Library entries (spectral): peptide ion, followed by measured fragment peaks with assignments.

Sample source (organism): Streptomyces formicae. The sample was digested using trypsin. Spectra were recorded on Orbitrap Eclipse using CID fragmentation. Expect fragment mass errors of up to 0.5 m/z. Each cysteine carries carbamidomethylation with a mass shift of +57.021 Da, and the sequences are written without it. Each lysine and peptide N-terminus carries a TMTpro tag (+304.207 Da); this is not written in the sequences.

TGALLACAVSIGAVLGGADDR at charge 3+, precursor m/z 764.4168
290.15|0.05 "y2+"
405.09|0.06 "y3+"
451.30|0.05
476.25|0.06 "y4+"
486.26|0.07
486.87|0.04
531.71|0.07
532.27|0.03
533.23|0.60 "y5+"
534.24|0.22
572.23|0.03 "y6-H2O+"
581.33|0.20 "b9++"
581.83|0.12
582.34|0.04
590.25|0.94 "y6+"
591.24|0.34 "y6+ 13C"
592.20|0.04
615.83|0.12 "y13++ or b10-H2O++"
616.38|0.10
624.84|0.07 "b10++"
625.23|0.04
625.58|0.05
672.40|0.23 "b11-H2O++"
672.91|0.35
673.50|0.04
682.07|0.03
682.42|0.03
703.30|0.21 "y7+"
704.28|0.11 "y7+ 13C"
709.85|0.16
710.40|0.24 "b12++"
710.94|0.07
745.39|0.18
745.92|0.30 "b13++"
746.56|0.09
753.04|0.03
794.94|0.38
795.45|0.85 "b14++"
795.96|0.27
802.43|0.08 "y8+"
803.34|0.03 "y8+ 13C"
831.49|0.03 "b6+"
851.42|0.35
851.95|1.00 "b15++"
852.54|0.34
873.43|0.08 "y9+"
874.42|0.05 "y9+ 13C"
879.93|0.17
880.43|0.64 "b16++"
880.99|0.26
908.45|0.04
908.98|0.10 "b17++"
909.50|0.06
912.37|0.02
930.43|0.23 "y10+"
931.43|0.18
932.38|0.04
943.93|0.03
944.50|0.12 "b18++"
945.02|0.04
1043.50|0.03 "y11+"
1044.53|0.03
1161.64|0.10 "b9+"
1162.61|0.08 "b9+ 13C"
Reliability: confident

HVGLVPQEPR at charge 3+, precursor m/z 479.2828
221.60|0.02
270.18|0.02
271.10|0.03
272.09|0.11 "y2+"
299.64|0.10 "b3++"
300.12|0.02
305.15|0.02
313.57|0.31 "y5++"
314.13|0.09
322.25|0.03
323.11|0.04
342.16|0.11
342.70|0.03
355.20|0.04
356.20|0.53 "b4++"
356.71|0.11
363.26|0.05 "y6++"
371.75|0.02
385.76|0.03
391.22|0.02
391.85|0.37
405.14|0.04
405.77|0.93 "b5++"
406.31|0.15
421.32|0.03
422.74|0.04
426.70|1.00
427.09|0.08
427.46|0.04
430.13|0.06
438.72|0.05
442.26|0.10 "b1+"
443.33|0.04 "b1+ 13C"
444.16|0.05
451.27|0.04
458.23|0.06
461.35|0.13
464.37|0.05
467.32|0.06
470.32|0.06
473.27|0.05
503.27|0.02
529.19|0.02
541.25|0.02
558.67|0.02
582.84|0.17 "b8++"
583.32|0.05
598.40|0.02
609.91|0.02
610.31|0.02
625.81|0.02
626.33|0.86 "y5+"
627.28|0.23 "y5+ 13C"
633.38|0.03
637.79|0.02
640.93|0.02
666.26|0.02
711.47|0.04 "b4+"
725.36|0.06 "y6+"
726.36|0.02 "y6+ 13C"
810.53|0.17 "b5+"
811.54|0.04 "b5+ 13C"
838.43|0.02 "y7+"
895.45|0.04 "y8+"
Reliability: confident